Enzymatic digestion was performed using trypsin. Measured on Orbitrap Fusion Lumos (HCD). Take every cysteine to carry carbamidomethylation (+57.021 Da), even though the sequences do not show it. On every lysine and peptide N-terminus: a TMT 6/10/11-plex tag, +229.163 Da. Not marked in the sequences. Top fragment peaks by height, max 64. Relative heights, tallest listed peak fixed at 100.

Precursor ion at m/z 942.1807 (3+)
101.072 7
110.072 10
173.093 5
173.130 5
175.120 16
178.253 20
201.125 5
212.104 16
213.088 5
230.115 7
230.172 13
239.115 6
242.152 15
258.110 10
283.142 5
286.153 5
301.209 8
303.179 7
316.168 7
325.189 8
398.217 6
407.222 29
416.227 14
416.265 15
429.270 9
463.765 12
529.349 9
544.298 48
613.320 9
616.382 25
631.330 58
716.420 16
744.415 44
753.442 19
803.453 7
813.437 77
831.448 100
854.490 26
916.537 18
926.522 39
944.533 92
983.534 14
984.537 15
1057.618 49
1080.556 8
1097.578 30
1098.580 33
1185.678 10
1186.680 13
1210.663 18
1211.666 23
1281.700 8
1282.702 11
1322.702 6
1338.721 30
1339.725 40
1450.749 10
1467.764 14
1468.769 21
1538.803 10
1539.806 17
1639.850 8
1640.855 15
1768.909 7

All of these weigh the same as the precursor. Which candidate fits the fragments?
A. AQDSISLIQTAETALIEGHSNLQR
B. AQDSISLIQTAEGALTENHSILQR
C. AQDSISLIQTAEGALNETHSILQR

AQDSISLIQTAEGALNETHSILQR, labeled C. Matched fragment ions of the b and y series: 17 for A, 22 for B and 24 for C.

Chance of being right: 99%
Interpreted peaks:
831.448 → b6
944.533 → b7
813.437 → b6-H2O
631.330 → b4
1057.618 → b8
544.298 → b3
744.415 → b5
1339.725 → y12 isotope
926.522 → b7-H2O
1098.580 → y9 isotope
1097.578 → y9
1338.721 → y12
854.490 → y7
616.382 → y5
1211.666 → y10 isotope
1468.769 → y13 isotope
753.442 → y6
1210.663 → y10
916.537 → a7
1539.806 → y14 isotope
175.120 → y1
212.104 → int QT-H2O
716.420 → a5
416.265 → y3
242.152 → int IQ
984.537 → y8 isotope
1640.855 → y15 isotope
983.534 → y8
1467.764 → y13
1186.680 → b9 isotope
230.172 → intact tag
1282.702 → y11 isotope
1185.678 → b9
1538.803 → y14
110.072 → H immonium
258.110 → int AEG
1450.749 → y13-NH3
613.320 → b4-H2O
529.349 → y4
429.270 → b2
301.209 → b1
1639.850 → y15
1281.700 → y11
1080.556 → y9-NH3
303.179 → y2
803.453 → a6
101.072 → Q immonium
230.115 → int QT
239.115 → int TH
173.130 → int SI-CO
286.153 → y2-NH3
173.093 → int TA
201.125 → int SI